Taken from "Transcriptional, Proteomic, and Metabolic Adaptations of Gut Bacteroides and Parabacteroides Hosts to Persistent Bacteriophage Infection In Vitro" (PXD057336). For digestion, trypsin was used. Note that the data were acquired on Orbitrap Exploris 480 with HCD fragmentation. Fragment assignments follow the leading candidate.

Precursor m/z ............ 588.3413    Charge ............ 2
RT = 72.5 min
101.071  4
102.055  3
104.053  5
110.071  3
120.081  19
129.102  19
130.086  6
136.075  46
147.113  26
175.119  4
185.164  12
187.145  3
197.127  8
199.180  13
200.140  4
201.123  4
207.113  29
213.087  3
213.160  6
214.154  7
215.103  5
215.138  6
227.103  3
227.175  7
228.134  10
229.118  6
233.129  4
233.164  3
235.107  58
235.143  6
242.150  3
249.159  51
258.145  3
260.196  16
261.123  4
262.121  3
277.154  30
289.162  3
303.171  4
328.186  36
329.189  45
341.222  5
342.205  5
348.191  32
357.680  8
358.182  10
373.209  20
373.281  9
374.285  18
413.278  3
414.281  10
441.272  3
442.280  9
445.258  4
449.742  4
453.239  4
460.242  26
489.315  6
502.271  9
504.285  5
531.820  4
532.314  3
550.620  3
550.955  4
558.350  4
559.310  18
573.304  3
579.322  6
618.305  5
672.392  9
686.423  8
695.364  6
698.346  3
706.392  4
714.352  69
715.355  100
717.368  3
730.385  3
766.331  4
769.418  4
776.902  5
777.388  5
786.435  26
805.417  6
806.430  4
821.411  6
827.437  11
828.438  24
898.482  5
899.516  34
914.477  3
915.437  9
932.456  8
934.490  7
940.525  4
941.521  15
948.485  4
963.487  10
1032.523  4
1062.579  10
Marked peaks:
a2: 249.159
immonium Y: 136.075
y6-NH3^2: 328.186
y8: 899.516
b2: 277.154
y1: 147.113
y7: 786.435
y4: 460.242
y3: 373.209
y1-H2O: 129.102
y5: 559.310
y9: 1062.579
y6: 672.392
y1-NH3: 130.086
prec-H2O^2: 579.322
b4: 504.285
y7-NH3: 769.418
y2-H2O: 258.145
immonium E: 102.055
Leading candidate: LYLNIVSPEK
Estimated confidence: 0.90
PTMs: none
Chemical formula: C55H90N12O16
Precursor error: +7.0 ppm
Matched intensity: 32%
Bond coverage: 8 of 9
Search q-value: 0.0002
Residues the ladder does not order: P8-E9